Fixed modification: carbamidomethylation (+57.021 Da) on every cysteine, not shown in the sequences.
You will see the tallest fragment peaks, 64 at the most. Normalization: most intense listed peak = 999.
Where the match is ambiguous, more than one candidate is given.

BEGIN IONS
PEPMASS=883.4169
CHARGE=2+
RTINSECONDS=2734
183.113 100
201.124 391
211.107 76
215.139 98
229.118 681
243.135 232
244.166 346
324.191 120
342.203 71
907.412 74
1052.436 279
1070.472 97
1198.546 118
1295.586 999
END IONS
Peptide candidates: {"EVLEPGAYNEQYEPK": 0.99}
Calculated monoisotopic mass: 1764.8206 Da | Intensity explained: 90% | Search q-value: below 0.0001 | Neutral mass: 1764.819 Da | Stretches of unproven order: E1-V2, G6-A7, N9-E13, P14-K15
Ion assignments:
- a(2), 201.124
- b(2)-H2O, 211.107
- int. LE-CO, 215.139
- b(2), 229.118
- int. LE, 243.135
- y(2), 244.166
- b(3)-H2O, 324.191
- b(3), 342.203
- y(7), 907.412
- y(8), 1070.472
- y(10), 1198.546
- y(11), 1295.586

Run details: The sample under study is from Microbacterium sp. Experimental condition: strain: HG3. Enzyme: trypsin. Instrument of acquisition: Q Exactive HF.